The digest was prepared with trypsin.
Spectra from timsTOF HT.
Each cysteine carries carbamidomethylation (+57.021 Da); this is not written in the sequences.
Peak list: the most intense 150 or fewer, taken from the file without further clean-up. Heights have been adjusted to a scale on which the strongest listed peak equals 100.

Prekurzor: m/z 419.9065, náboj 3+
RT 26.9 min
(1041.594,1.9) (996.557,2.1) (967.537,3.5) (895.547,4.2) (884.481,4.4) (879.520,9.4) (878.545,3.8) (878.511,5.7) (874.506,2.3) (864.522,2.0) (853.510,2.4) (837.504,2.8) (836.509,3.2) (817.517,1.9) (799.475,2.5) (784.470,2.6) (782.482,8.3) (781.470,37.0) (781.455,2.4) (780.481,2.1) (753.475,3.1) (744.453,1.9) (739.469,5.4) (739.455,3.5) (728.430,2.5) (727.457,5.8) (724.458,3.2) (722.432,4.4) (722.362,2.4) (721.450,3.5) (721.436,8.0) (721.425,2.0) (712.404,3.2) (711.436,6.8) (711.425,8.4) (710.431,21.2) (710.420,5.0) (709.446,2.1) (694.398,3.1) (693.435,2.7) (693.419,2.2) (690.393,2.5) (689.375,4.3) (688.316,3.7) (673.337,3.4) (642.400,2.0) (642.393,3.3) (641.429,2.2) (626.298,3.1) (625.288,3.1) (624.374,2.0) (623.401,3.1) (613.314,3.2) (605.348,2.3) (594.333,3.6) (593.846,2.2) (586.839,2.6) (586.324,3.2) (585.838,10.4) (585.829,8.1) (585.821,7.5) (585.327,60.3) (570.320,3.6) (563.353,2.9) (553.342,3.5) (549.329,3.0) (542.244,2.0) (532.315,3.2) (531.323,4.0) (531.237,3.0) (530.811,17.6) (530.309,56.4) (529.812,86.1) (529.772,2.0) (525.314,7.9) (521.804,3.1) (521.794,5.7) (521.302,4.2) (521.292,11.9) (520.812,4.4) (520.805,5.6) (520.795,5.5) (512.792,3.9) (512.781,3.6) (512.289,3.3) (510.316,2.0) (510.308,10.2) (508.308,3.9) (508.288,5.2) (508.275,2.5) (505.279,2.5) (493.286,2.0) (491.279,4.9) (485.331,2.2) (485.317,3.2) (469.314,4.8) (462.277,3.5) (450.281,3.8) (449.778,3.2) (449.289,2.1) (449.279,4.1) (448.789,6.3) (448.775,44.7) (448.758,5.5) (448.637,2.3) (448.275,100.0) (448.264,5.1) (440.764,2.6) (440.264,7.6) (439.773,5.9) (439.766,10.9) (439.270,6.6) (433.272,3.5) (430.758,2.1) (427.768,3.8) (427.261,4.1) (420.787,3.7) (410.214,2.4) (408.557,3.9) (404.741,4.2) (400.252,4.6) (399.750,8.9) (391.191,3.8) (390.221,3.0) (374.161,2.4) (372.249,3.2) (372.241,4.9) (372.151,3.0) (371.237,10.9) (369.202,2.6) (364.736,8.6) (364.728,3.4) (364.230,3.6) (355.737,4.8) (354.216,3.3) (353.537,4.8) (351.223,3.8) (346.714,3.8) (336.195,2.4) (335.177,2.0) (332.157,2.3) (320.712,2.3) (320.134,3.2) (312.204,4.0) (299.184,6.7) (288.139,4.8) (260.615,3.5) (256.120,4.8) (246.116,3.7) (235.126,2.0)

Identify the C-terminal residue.
R = arginine.

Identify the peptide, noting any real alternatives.
#1 AQYPASIRPVR (firm, 99%)

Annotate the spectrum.
312.20 → y5-NH3²⁺
320.71 → y5²⁺
332.16 → int YPA
335.18 → a3
354.22 → y3-NH3
364.23 → y6²⁺
371.24 → y3
372.24 → y3+i
399.75 → y7²⁺
400.25 → y7²⁺+i
439.27 → y8-H2O²⁺
439.77 → y8-NH3²⁺
439.77 → y8-H2O²⁺+i
440.26 → y8-NH3²⁺+i
440.76 → y8-NH3²⁺+2i
448.28 → y8²⁺
448.78 → y8²⁺+i
449.28 → y8²⁺+2i
449.78 → y8²⁺+3i
510.31 → y4-NH3
520.81 → y9-H2O²⁺
521.29 → y9-NH3²⁺
521.30 → y9-H2O²⁺+i
521.79 → y9-NH3²⁺+i
521.80 → y9-H2O²⁺+2i
525.31 → int PASIR
529.81 → y9²⁺
530.31 → y9²⁺+i
530.81 → y9²⁺+2i
585.33 → y10-NH3²⁺
585.83 → y10-NH3²⁺+i
593.85 → y10²⁺
623.40 → y5-NH3
709.45 → y6-H2O
710.43 → y6-NH3
711.44 → y6-NH3+i
727.46 → y6
780.48 → y7-H2O
781.47 → y7-NH3
878.51 → y8-NH3
895.55 → y8
1041.59 → y9-NH3